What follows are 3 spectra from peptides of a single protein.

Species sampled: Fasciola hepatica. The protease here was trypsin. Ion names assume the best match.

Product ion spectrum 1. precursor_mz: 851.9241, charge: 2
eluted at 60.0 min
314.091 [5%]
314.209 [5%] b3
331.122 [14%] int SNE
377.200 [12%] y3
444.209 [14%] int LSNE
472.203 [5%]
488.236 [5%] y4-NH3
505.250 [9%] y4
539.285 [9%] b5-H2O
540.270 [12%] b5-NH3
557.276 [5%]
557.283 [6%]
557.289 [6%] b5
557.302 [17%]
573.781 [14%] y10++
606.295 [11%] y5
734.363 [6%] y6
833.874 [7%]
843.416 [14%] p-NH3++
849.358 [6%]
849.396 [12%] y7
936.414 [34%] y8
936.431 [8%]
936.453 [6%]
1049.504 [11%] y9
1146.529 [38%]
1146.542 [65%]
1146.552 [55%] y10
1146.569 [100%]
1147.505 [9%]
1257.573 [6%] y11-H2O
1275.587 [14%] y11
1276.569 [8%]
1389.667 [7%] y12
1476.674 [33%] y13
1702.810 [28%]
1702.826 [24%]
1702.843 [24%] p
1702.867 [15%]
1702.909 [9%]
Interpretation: LLSNEPLSDQTQAMR
Certainty: 0.99
Not ruled out: none

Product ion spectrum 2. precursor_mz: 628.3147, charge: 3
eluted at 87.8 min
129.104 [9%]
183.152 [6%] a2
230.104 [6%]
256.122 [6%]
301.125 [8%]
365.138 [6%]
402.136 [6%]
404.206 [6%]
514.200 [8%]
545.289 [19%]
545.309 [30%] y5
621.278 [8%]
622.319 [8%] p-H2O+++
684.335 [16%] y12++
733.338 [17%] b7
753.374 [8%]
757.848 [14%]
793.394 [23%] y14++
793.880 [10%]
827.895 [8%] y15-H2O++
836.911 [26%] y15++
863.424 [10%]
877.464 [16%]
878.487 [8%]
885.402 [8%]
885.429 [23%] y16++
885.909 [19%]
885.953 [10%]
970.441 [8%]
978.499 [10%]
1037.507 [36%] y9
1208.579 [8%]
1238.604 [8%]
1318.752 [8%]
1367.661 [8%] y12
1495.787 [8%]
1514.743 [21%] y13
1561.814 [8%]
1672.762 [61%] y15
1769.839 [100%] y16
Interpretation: IPSAFC[+57.0215]GIC[+57.0215]GFKPTATR
Certainty: 0.99
Not ruled out: none

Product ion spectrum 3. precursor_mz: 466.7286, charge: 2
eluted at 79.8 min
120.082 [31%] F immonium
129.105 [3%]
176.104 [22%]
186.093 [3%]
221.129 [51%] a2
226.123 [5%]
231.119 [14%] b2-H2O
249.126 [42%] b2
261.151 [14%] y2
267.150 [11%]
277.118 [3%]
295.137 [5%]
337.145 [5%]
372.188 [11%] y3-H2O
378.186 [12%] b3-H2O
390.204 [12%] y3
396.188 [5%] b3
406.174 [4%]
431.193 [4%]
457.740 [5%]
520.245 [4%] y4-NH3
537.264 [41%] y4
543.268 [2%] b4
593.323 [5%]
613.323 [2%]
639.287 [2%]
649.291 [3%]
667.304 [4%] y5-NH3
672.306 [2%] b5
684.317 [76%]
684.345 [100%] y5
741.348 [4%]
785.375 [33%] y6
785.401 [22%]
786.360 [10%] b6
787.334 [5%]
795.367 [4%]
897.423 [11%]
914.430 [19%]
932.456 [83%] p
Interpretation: FTFFENK
Certainty: 0.99
Not ruled out: none

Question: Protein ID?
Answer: Fatty-acid amide hydrolase 1 (D915_002661, A0A2H1CJY6).

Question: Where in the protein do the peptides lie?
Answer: FTFFENK (27-33), IPSAFCGICGFKPTATR (227-243), LLSNEPLSDQTQAMR (380-394).

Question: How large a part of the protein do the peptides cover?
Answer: The coverage comes to 39 of 573 residues, or 7%.